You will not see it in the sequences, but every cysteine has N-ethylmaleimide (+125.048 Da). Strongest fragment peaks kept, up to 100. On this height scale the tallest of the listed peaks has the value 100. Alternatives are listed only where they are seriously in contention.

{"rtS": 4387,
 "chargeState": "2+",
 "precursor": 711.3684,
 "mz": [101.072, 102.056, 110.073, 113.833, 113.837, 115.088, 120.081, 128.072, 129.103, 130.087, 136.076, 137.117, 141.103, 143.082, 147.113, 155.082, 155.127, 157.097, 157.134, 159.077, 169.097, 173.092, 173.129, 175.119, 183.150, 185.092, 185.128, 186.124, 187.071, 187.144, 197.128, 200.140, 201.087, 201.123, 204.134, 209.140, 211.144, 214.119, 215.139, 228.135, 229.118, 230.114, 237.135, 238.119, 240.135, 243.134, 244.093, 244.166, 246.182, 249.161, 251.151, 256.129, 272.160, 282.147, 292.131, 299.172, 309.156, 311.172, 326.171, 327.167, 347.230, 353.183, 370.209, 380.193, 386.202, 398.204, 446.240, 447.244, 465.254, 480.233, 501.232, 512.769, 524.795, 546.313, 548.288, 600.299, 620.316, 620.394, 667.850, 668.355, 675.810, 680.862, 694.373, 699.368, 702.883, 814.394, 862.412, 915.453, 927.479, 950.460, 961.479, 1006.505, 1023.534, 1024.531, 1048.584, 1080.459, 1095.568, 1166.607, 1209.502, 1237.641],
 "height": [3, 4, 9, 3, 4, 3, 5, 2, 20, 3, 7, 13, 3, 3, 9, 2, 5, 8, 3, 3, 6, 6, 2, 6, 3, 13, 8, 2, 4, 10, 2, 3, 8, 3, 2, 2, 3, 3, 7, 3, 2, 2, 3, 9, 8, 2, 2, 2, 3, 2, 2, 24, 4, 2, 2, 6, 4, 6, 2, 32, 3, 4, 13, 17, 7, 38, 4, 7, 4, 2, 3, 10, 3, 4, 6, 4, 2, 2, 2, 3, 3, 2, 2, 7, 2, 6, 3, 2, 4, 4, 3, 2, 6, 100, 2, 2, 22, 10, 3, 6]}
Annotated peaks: 185.128 (y1+); 272.160 (y2+); 386.202 (y3+); 501.232 (y4+); 600.299 (y5+); 699.368 (y6+); 814.394 (y7+); 927.479 (y8+); 1024.531 (y9+); 512.769 (y9++); 1095.568 (y10+); 548.288 (y10++); 1166.607 (y11+); 1237.641 (y12+); 667.850 (y13++); 185.092 (b2+); 256.129 (b3+); 327.167 (b4+); 398.204 (b5+); 238.119 (b3-H2O+); 309.156 (b4-H2O+); 380.193 (b5-H2O+); 157.097 (a2+); 228.135 (a3+); 299.172 (a4+); 370.209 (a5+); 115.088 (internal AA-CO); 141.103 (internal PA-CO); 143.082 (internal AA); 169.097 (internal PA); 183.150 (internal PL-CO); 201.123 (internal LD-CO); 211.144 (internal PL); 214.119 (internal AAA); 229.118 (internal LD); 240.135 (internal PAA); 311.172 (internal PAAA); 326.171 (internal PLD); 668.355 (y13++ iso1)
Candidate: SPAAAPLDVVDNSR(+10.01)
Confidence: high
PTMs: a heavy SILAC label on R14 | Elemental formula: C53[13C]6H98N14[15N]4O22 | Cleavages seen: 13 of 13 | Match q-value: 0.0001 | Protein: WASH complex subunit 1 (wash, Q7JW27) | Location: 412-425 | Residues the ladder does not order: none

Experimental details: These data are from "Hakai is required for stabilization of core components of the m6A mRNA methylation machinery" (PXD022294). Organism of origin: Drosophila melanogaster. The sample: strain: S2R+; material: cells; silac mix: Hakai knockdown (heavy) vs lacZ control knockdown (light), forward. Proteins were proteolysed with trypsin. MS/MS on Q Exactive Plus, fragmentation by HCD.